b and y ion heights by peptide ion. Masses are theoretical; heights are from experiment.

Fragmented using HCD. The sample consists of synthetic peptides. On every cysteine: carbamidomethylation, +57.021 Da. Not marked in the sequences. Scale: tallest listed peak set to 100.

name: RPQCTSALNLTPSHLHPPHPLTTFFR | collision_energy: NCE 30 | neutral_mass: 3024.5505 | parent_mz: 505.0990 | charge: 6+
# Ion m/z,I(rel),ion
175.119,17,y1
254.161,51,b2
322.153,5,b5²⁺
322.187,4,y2
340.187,8,y8³⁺
382.220,29,b3
441.248,29,y7²⁺
469.256,5,y3
509.777,16,y8²⁺
533.956,20,y13³⁺
542.250,7,b4
562.967,20,y14³⁺
571.293,14,b10²⁺
595.318,100,y15³⁺
606.830,73,y10²⁺
629.000,23,y16³⁺
671.351,32,y5
675.359,14,y11²⁺
731.901,6,y12²⁺
782.388,8,b14²⁺
800.431,8,y13²⁺
801.367,21,b7
843.947,8,y14²⁺
881.488,49,y7
892.473,21,y15²⁺
1018.547,6,y8
1028.494,6,b9
1212.652,21,y10

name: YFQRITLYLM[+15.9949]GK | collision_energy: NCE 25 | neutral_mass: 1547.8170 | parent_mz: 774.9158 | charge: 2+
# Ion m/z,I(rel),ion
147.113,19,y1
204.134,100,y2
311.139,7,b2
351.170,78,y3
464.254,59,y4
543.293,16,b8²⁺
595.299,14,b4
599.835,17,b9²⁺
619.850,10,y10²⁺
627.317,45,y5
673.352,11,b10²⁺
693.384,11,y11²⁺
701.863,7,b11²⁺
708.383,25,b5
740.401,19,y6
809.430,22,b6
841.449,16,y7
922.515,51,b7
954.533,6,y8
1085.578,76,b8
1110.634,4,y9
1198.662,70,b9
1238.693,5,y10
1345.697,54,b10
1402.719,10,b11

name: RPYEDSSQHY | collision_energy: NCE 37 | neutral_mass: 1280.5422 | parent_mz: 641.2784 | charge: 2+
# Ion m/z,I(rel),ion
182.081,3,y1
254.161,6,b2
319.140,52,y2
331.151,2,b5²⁺
374.667,3,b6²⁺
417.224,3,b3
546.267,8,b4
550.741,5,b9²⁺
621.263,3,y5
661.294,35,b5
748.326,15,b6
835.358,32,b7
963.417,100,b8
1125.448,4,y9

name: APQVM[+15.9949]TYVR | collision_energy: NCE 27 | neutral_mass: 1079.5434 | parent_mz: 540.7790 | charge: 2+
# Ion m/z,I(rel),ion
169.097,9,b2
175.119,5,y1
274.187,2,y2
297.156,6,b3
343.171,1,y5²⁺
396.224,5,b4
437.251,4,y3
456.734,4,y7²⁺
505.260,100,y8²⁺
538.298,10,y4
543.260,2,b5
644.307,1,b6
685.334,18,y5
784.402,24,y6
807.371,1,b7
906.439,1,b8
912.461,22,y7
1009.514,2,y8